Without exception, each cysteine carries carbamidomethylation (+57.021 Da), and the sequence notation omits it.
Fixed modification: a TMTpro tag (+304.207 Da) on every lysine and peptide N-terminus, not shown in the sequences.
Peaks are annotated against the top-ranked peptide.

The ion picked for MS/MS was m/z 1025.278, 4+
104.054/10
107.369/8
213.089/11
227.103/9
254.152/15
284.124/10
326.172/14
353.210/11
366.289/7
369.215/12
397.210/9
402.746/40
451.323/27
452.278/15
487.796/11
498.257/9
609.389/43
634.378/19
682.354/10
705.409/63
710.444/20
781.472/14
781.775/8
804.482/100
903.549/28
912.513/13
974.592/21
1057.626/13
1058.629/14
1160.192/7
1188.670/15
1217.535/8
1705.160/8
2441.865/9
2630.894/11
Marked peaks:
y1 +K	451.32
y3 +GT	609.39
y4 +T	710.44
y5 +A	781.47
b3 +VTE	634.38
b4 +A	705.41
b5 +V	804.48
b6 +V	903.55
b7 +A	974.59
b8-H2O	1057.63
b9-H2O	1188.67
internal PD	213.09
internal PE	227.10
internal PEG	284.12
internal PDL	326.17
internal GLTP	369.22
internal PEGL	397.21
internal PEGLT	498.26
immonium M	104.05
b8-H2O isotope	1058.63
Sequence: VTEAVVATMPEGLTPDLVQEACESELNEATGTK
ID confidence: fairly confident, 90%
PTMs: only the fixed ones
Chemical formula: C162[13C]14H291N39[15N]4O63S2
Calculated mass: 4097.0681 Da
Bonds covered: 9 of 32
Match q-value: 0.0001
From protein: Reticulon-4 (Rtn4, Q99P72)
Residues: 516-548
Organism: Mus musculus
Measured neutral mass: 4097.083 Da
Residues whose order the peaks leave open: V1-E3, T8-E28, G31-T32

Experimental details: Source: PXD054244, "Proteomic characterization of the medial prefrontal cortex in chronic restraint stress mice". Sampled organism(s): Mus musculus. The proteins were cleaved with trypsin. Note that the instrument was Orbitrap Fusion Lumos.